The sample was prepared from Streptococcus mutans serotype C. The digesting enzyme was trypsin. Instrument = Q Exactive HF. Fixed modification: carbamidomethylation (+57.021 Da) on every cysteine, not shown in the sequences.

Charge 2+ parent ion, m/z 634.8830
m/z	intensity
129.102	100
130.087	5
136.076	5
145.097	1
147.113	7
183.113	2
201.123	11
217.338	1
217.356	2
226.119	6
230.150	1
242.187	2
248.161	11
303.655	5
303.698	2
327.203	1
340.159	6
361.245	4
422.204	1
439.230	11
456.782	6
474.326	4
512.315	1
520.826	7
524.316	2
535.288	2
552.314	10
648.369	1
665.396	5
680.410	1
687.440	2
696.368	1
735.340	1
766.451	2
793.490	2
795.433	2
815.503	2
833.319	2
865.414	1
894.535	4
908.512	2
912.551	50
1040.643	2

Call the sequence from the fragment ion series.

Precursor m/z 634.8830, charge 2+, neutral mass 1267.751 Da.

Here is the y series, read from the C-terminus and starting from water plus a proton (19.018):
y1 147.113: +128.095 = K
y2 248.161: +101.048 = T
y3 361.245: +113.084 = L/I
y4 474.326: +113.081 = L/I
y6 687.440: +213.114 = a gap that fits G + R, or N + V (order open)
y7 815.503: +128.063 = Q
y8 912.551: +97.048 = P
y9 1040.643: +128.092 = K
Between the last y ion and the whole peptide (MH+): 228.12 = a gap that fits D + L/I, or E + V (order open)

The b series is read from the N-terminus and starts from a proton (1.007):
b(n) 696.368: +695.361 = a gap of unknown composition
b(n) 795.433: +99.065 = V
b(n) 908.512: +113.079 = L/I
Last b -> MH+ - H2O (whole peptide): 342.24 = a gap of unknown composition

From b 696.368, y 687.440 and the neutral mass: 114.04 = N

Together the steps give <228.12>KPQNVLLTK, with each open stretch written as its mass. Leu and Ile weigh the same, so both are written L.

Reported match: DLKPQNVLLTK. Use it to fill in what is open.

- DL: calculated 228.111, observed 228.12
Total: 1267.750 Da calculated, 1267.751 Da from the precursor.

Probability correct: 99%
Assignments:
y1 147.11
y2 248.16
y3 361.25
y4 474.33
y6 687.44
y7 815.50
y8 912.55
y8^2 456.78
y9 1040.64
y9^2 520.83
b6 696.37
b7 795.43
b8 908.51
y1-H2O 129.10
y1-NH3 130.09
y2-H2O 230.15
y8-H2O 894.54
y9-NH3^2 512.32
a2 201.12
internal PQ 226.12
internal LK 242.19
internal NVL 327.20
internal PQN 340.16
internal PQNV 439.23
internal PQNVL 552.31
internal PQNVLL 665.40